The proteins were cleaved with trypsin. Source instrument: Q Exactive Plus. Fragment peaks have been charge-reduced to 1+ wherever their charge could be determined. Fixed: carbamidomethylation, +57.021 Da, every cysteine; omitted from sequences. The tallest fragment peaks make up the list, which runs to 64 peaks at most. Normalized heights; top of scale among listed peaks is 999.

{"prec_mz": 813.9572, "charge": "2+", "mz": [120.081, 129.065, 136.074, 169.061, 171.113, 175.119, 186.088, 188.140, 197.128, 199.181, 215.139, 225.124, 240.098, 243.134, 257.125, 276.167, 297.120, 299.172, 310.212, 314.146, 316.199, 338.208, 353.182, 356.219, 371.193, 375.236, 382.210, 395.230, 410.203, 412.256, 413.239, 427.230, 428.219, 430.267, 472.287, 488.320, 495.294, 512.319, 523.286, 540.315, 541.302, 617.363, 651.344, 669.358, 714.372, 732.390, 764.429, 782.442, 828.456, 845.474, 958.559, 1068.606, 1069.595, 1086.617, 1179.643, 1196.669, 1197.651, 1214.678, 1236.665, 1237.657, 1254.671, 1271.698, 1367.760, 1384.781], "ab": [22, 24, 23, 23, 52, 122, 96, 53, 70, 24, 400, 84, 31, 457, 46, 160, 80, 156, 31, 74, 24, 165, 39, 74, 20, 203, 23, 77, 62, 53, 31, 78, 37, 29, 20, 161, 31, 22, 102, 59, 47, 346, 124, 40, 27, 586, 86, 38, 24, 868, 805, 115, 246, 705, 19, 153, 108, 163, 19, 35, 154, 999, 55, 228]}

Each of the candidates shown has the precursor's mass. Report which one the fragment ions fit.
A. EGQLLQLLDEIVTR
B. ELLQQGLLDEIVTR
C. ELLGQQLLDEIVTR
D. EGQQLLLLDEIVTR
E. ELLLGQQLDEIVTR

Which one? C, ELLGQQLLDEIVTR.

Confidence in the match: 99%
Assigned peaks: 175.119 = y1, 276.167 = y2, 375.236 = y3, 488.320 = y4, 617.363 = y5, 732.390 = y6, 845.474 = y7, 958.559 = y8, 1086.617 = y9, 1214.678 = y10, 1271.698 = y11, 1384.781 = y12, 243.134 = b2, 356.219 = b3, 413.239 = b4, 541.302 = b5, 669.358 = b6, 782.442 = b7, 828.456 = y7-17, 1068.606 = y9-18, 1069.595 = y9-17, 1196.669 = y10-18, 1197.651 = y10-17, 1254.671 = y11-17, 1367.760 = y12-17, 225.124 = b2-18, 338.208 = b3-18, 395.230 = b4-18, 523.286 = b5-18, 651.344 = b6-18, 764.429 = b7-18, 215.139 = a2, 171.113 = internal LG, 186.088 = internal GQ, 257.125 = internal QQ, 299.172 = internal LGQ, 314.146 = internal GQQ, 412.256 = internal LLGQ, 427.230 = internal LGQQ